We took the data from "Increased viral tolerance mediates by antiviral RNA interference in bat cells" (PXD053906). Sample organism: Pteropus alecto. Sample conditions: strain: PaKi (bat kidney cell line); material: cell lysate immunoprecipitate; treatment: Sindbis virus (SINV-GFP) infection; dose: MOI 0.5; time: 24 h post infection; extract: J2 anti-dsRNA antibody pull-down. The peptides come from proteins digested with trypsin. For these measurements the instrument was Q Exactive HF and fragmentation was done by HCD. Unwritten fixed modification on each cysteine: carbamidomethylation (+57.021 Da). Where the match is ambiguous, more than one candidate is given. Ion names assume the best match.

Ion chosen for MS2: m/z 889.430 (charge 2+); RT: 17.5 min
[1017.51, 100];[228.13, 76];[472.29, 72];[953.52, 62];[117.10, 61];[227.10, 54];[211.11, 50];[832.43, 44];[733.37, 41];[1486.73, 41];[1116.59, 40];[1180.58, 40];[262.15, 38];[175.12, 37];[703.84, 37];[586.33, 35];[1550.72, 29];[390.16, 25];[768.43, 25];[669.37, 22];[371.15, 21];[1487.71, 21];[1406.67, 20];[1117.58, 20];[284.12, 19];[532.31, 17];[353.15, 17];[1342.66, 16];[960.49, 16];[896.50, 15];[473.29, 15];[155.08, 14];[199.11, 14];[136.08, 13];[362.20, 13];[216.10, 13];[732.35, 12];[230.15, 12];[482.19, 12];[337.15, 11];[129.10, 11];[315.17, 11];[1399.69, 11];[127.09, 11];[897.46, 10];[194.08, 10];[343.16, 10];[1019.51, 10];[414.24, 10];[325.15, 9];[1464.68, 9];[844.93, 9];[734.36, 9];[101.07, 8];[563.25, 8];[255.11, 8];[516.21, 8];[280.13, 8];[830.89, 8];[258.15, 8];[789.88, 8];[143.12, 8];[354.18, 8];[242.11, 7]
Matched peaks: 175.12 (y1); 262.15 (y2); 472.29 (y4); 586.33 (y5); 733.37 (y6); 832.43 (y7); 960.49 (y8); 1017.51 (y9); 1180.58 (y10); 1406.67 (y12); 703.84 (y12^2); 732.35 (y13^2); 1550.72 (y14); 228.13 (b2); 315.17 (b3); 768.43 (y7-64); 896.50 (y8-64); 953.52 (y9-64); 1399.69 (y13-64); 1486.73 (y14-64); 830.89 (y15-18^2); 211.11 (b2-17); 354.18 (b4-18); 127.09 (GP-28 internal); 155.08 (GP internal); 199.11 (PE-28 internal); 216.10 (QS internal); 227.10 (PE internal); 242.11 (SGP internal); 284.12 (GPE internal); 371.15 (SGPE internal); 390.16 (PEY internal); 101.07 (immonium Q); 136.08 (immonium Y)
Candidates:
1) VQSGPEYGQVM[+15.9949]NPISR (prob. 0.99)
Modified residues: oxidation on M11
Chemical formula: C75H120N22O26S
Intensity explained: 71%
Backbone bonds with an ion: 12 of 15
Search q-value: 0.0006
Measured neutral mass: 1776.845 Da